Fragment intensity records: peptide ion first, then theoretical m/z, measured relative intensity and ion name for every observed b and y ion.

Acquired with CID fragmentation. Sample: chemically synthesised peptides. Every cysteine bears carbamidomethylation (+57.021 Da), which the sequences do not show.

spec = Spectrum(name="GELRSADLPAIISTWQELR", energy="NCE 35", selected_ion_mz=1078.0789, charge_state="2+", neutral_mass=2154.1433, ions={985.047: (100, "y17++"), 1426.805: (71, "y12"), 729.353: (59, "b7"), 1313.721: (18, "y11"), 543.289: (15, "b5"), 1032.547: (8, "y8"), 832.431: (7, "y6"), 842.437: (7, "b8"), 919.463: (6, "y7"), 1123.611: (4, "b11"), 1145.631: (4, "y9"), 1236.695: (4, "b12"), 1699.901: (4, "y15"), 456.257: (3, "b4"), 505.767: (3, "b10++"), 657.364: (3, "y11++"), 731.383: (3, "y5"), 928.505: (3, "y16++"), 1010.527: (3, "b10"), 1612.869: (3, "y14"), 1867.955: (3, "b17"), 1981.039: (3, "b18"), 545.304: (2, "y4"), 562.309: (2, "b11++"), 618.851: (2, "b12++"), 771.420: (2, "y13++"), 934.481: (2, "b17++"), 939.489: (2, "b9"), 1216.668: (2, "y10"), 1323.727: (2, "b13"), 1541.832: (2, "y13"), 417.246: (1, "y3"), 850.454: (1, "y15++"), 1424.774: (1, "b14")})

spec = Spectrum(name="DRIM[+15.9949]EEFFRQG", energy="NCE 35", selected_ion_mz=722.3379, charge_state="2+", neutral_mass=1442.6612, ions={664.824: (100, "y10++"), 620.793: (20, "b9++"), 654.336: (19, "y5"), 783.378: (16, "y6"), 661.297: (11, "b5"), 684.822: (9, "b10++"), 790.340: (9, "b6"), 912.421: (5, "y7"), 937.408: (5, "b7"), 1084.477: (5, "b8"), 507.267: (4, "y4"), 272.135: (3, "b2"), 532.255: (3, "b4"), 1059.456: (3, "y8"), 1172.541: (3, "y9"), 360.199: (2, "y3"), 385.219: (1, "b3")})

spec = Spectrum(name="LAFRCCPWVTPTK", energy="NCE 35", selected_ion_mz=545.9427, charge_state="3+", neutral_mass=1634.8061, ions={726.350: (100, "y11++"), 414.734: (44, "y7++"), 761.868: (25, "y12++"), 446.261: (23, "y4"), 808.359: (20, "b6"), 828.461: (20, "y7"), 345.213: (19, "y3"), 595.784: (19, "b9++"), 404.683: (18, "b6++"), 731.409: (12, "y6"), 453.210: (6, "b7++"), 488.298: (6, "b4"), 185.128: (5, "b2"), 646.307: (5, "b10++"), 652.816: (5, "y10++"), 494.750: (3, "y8++"), 574.765: (3, "y9++"), 648.329: (3, "b5"), 745.358: (3, "b12++"), 244.653: (2, "b4++"), 694.834: (2, "b11++"), 173.110: (1, "y3++"), 248.160: (1, "y2")})

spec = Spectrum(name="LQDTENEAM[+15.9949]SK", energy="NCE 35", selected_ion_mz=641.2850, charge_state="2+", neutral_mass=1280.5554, ions={1040.420: (100, "y9"), 242.150: (22, "b2"), 695.303: (22, "y6"), 925.393: (22, "y8"), 452.217: (16, "y4"), 824.345: (14, "y7"), 584.743: (12, "y10++"), 357.177: (11, "b3"), 381.180: (8, "y3"), 581.260: (7, "y5"), 587.267: (7, "b5"), 1048.425: (6, "b9"), 234.145: (5, "y2"), 458.225: (5, "b4"), 830.353: (4, "b7"), 901.390: (4, "b8"), 701.310: (3, "b6"), 1135.457: (1, "b10")})

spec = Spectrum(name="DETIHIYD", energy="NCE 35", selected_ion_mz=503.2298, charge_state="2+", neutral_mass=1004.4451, ions={761.383: (100, "y6"), 872.415: (75, "b7"), 436.711: (44, "b7++"), 245.077: (43, "b2"), 709.352: (37, "b6"), 297.108: (24, "y2"), 547.251: (23, "y4"), 410.192: (20, "y3"), 660.335: (19, "y5"), 346.124: (14, "b3"), 596.267: (13, "b5"), 459.209: (7, "b4"), 298.637: (3, "b5++"), 381.195: (3, "y6++"), 445.716: (3, "y7++"), 355.179: (2, "b6++")})

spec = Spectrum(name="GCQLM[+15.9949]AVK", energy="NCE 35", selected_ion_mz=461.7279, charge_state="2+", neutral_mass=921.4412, ions={776.343: (100, "b7"), 705.396: (86, "y6"), 577.338: (36, "y5"), 218.059: (30, "b2"), 147.113: (26, "y1"), 317.218: (21, "y3"), 433.217: (14, "y7++"), 606.237: (13, "b5"), 346.118: (11, "b3"), 677.275: (9, "b6"), 246.181: (8, "y2"), 353.202: (4, "y6++")})

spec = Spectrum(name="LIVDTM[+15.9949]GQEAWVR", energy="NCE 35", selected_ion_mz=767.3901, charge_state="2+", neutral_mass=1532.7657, ions={654.306: (100, "y11++"), 845.426: (47, "y7"), 1208.536: (42, "y10"), 460.267: (41, "y3"), 660.346: (32, "y5"), 531.304: (28, "y4"), 992.462: (28, "y8"), 1307.605: (27, "y11"), 1093.510: (26, "y9"), 1074.514: (21, "b10"), 1260.593: (17, "b11"), 1003.477: (16, "b9"), 274.187: (15, "y2"), 547.258: (15, "y9++"), 1359.661: (14, "b12"), 689.354: (11, "b6"), 874.434: (11, "b8"), 788.405: (10, "y6"), 441.271: (8, "b4"), 710.848: (7, "y12++"), 542.318: (6, "b5"), 227.175: (5, "b2"), 326.244: (5, "b3"), 604.772: (5, "y10++"), 746.375: (5, "b7"), 496.735: (2, "y8++")})

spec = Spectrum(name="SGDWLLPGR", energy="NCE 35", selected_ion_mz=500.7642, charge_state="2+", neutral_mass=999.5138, ions={329.193: (100, "y3"), 442.277: (94, "y4"), 672.335: (70, "b6"), 559.251: (63, "b5"), 555.361: (47, "y5"), 446.167: (21, "b4"), 741.441: (12, "y6"), 260.088: (6, "b3"), 428.737: (5, "y7++"), 175.119: (4, "y1"), 371.224: (4, "y6++"), 232.140: (2, "y2"), 769.388: (2, "b7")})

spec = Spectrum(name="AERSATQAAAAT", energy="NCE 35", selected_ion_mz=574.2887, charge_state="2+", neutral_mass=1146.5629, ions={479.241: (100, "b10++"), 957.475: (100, "b10"), 538.770: (58, "y11++"), 886.438: (50, "b9"), 444.220: (33, "b4"), 191.103: (25, "y2"), 515.257: (25, "b5"), 532.273: (17, "y6"), 744.363: (17, "b7"), 815.401: (17, "b8"), 262.140: (8, "y3"), 514.760: (8, "b11++")})

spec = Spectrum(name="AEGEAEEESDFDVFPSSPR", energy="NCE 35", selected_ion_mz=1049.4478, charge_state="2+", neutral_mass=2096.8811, ions={543.289: (100, "y5"), 690.357: (78, "y6"), 1555.607: (54, "b14"), 1408.539: (38, "b13"), 691.815: (28, "y12++"), 1253.580: (15, "y11"), 789.425: (14, "y7"), 904.452: (14, "y8"), 1309.470: (9, "b12"), 1382.622: (9, "y12"), 1511.665: (9, "y13"), 845.316: (8, "b8"), 1166.548: (8, "y10"), 1194.443: (7, "b11"), 1640.708: (4, "y14"), 359.204: (3, "y3"), 446.236: (3, "y4"), 526.264: (3, "y9++"), 716.273: (3, "b7"), 932.348: (3, "b9"), 949.408: (3, "y17++"), 1826.724: (3, "b17"), 587.231: (2, "b6"), 1711.745: (2, "y15"), 1739.692: (2, "b16"), 387.151: (1, "b4"), 458.188: (1, "b5"), 1652.660: (1, "b15")})

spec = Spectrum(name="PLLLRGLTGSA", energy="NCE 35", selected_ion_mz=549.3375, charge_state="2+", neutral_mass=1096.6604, ions={504.814: (100, "b10++"), 887.531: (69, "y9"), 763.519: (36, "b7"), 505.262: (27, "y6"), 774.447: (27, "y8"), 211.144: (22, "b2"), 432.787: (18, "b8++"), 864.567: (18, "b8"), 324.228: (17, "b3"), 448.240: (15, "y5"), 661.363: (13, "y7"), 335.156: (12, "y4"), 1000.615: (10, "y10"), 234.108: (9, "y3"), 593.413: (7, "b5"), 921.588: (7, "b9"), 437.312: (5, "b4"), 461.298: (5, "b9++"), 500.811: (4, "y10++"), 177.087: (3, "y2"), 382.263: (2, "b7++"), 1008.620: (2, "b10")})

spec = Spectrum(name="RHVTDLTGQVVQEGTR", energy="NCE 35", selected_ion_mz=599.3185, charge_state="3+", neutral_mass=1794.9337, ions={554.299: (100, "b10++"), 689.358: (51, "y6"), 590.289: (41, "y5"), 504.765: (35, "b9++"), 732.384: (21, "b13++"), 667.862: (18, "b12++"), 788.426: (16, "y7"), 462.231: (13, "y4"), 760.894: (10, "b14++"), 333.188: (9, "y3"), 412.225: (7, "b7++"), 487.257: (7, "y9++"), 823.442: (7, "b7"), 811.418: (6, "b15++"), 345.182: (5, "y6++"), 722.394: (5, "b6"), 1008.522: (5, "b9"), 394.717: (4, "y7++"), 440.735: (4, "b8++"), 537.781: (4, "y10++"), 973.506: (4, "y9"), 1107.591: (4, "b10"), 276.167: (3, "y2"), 458.746: (3, "y8++"), 494.283: (3, "b4"), 603.833: (3, "b11++"), 609.310: (3, "b5"), 880.464: (3, "b8"), 916.485: (3, "y8"), 305.159: (2, "b5++"), 393.236: (2, "b3"), 702.360: (2, "y13++"), 294.167: (1, "b2"), 295.648: (1, "y5++"), 361.701: (1, "b6++"), 1206.659: (1, "b11")})